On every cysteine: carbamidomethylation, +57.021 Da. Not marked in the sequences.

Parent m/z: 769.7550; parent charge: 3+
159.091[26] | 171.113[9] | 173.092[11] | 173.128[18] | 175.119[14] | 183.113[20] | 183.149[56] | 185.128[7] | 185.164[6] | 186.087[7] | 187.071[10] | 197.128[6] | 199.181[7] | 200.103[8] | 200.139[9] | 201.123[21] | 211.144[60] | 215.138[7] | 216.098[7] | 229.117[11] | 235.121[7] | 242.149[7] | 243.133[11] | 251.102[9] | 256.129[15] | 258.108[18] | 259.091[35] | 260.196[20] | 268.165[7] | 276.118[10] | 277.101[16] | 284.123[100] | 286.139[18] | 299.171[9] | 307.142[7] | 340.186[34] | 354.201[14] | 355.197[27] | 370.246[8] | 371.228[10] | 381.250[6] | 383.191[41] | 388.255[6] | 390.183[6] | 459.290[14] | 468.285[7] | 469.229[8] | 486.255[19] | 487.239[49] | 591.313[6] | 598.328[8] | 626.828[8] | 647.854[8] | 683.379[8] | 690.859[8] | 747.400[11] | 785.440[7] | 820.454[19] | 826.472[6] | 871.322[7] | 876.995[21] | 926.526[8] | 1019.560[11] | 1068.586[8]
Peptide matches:
- ATPGEVLANAFGLRHSQVAQIK [0.90]
Mods: none | Chemical formula: C102H167N31O30 | Bond coverage: 8 of 21 | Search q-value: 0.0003 | Measured neutral mass: 2306.243 Da
Ions assigned:
  260.196 y2 +IK
  388.255 y3 +Q
  459.290 y4 +A
  820.454 y15^2
  876.995 y16^2 +L
  926.526 y17^2 +V
  1019.560 y19^2 +GE
  173.092 b2 +AT
  370.246 y3-H2O
  371.228 y3-NH3
  690.859 b14-NH3^2
  242.149 a3

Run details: Cleavage enzyme: trypsin. Fragmentation technique: HCD.